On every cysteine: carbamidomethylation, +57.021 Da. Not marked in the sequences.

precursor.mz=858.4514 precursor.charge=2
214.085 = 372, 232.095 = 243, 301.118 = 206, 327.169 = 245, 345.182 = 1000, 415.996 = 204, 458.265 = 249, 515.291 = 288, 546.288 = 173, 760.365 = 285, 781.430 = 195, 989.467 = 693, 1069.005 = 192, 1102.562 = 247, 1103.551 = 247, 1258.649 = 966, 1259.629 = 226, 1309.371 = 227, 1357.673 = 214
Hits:
- (+43.01)-STLLGVLTQGELDNGR (about even, 40%)
Precursor neutral mass: 1714.888 Da
Fragment ions: 760.365 -> y7; 989.467 -> y9 +TQ; 1102.562 -> y10 +L; 1258.649 -> y12 +GV; 232.095 -> b2 +(+43.01)-ST; 345.182 -> b3 +L; 458.265 -> b4 +L; 515.291 -> b5 +G; 214.085 -> b2-H2O; 327.169 -> b3-H2O

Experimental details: Organism: Homo sapiens. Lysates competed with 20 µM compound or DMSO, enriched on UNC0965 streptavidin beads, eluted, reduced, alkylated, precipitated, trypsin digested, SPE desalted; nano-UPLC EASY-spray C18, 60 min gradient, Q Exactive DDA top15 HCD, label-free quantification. Recorded for this sample: strain: peripheral blood mononuclear cells; material: whole cell lysate; extract: affinity pull-down on immobilised UNC0965 (biotinylated UNC0638). Protease: trypsin. Spectrometer: Q Exactive. The peak lists were processed by MaxQuant, which moves fragments of known charge to their 1+ m/z.